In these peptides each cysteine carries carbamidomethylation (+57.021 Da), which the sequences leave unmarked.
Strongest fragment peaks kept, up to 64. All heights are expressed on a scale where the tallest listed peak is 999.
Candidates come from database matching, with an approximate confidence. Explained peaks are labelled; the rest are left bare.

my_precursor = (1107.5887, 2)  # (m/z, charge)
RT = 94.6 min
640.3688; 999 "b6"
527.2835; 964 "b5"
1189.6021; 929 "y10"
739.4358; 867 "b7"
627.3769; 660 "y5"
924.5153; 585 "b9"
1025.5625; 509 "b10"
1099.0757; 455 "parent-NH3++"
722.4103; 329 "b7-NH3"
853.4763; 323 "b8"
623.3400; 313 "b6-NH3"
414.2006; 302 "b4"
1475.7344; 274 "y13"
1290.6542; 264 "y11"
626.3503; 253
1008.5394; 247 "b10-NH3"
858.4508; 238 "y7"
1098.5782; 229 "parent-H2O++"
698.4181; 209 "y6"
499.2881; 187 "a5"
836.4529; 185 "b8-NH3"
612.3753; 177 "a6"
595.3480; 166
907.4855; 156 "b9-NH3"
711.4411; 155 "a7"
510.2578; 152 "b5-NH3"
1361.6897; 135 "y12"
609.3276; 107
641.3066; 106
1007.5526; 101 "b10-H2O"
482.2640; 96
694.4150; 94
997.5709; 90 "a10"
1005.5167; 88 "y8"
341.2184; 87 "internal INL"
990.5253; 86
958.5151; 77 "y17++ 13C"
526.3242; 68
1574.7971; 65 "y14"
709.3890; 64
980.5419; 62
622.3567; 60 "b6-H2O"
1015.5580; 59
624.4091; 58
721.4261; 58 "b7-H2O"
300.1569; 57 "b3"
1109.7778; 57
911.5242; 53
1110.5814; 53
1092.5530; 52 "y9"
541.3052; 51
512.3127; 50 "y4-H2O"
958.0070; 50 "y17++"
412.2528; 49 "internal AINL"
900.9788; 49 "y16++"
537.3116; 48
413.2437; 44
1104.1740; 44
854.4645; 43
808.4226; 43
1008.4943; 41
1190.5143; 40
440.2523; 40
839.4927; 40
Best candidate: DAINLLVNATPSFCAPEILR
Probability: 99%
PTMs: only the fixed ones; Error: +5.1 ppm; Cleavages seen: 13 of 19; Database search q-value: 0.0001; Measured neutral mass: 2213.163 Da; Residues the ladder does not order: D1-I3, P16-R20

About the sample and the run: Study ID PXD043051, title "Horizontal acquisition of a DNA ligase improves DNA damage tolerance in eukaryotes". The specimen is from Adineta vaga. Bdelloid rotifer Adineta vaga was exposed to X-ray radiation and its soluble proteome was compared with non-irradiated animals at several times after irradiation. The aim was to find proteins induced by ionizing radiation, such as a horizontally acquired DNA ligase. Sample conditions: material: whole animal soluble protein extract. The protease used was trypsin. The data come from timsTOF Pro.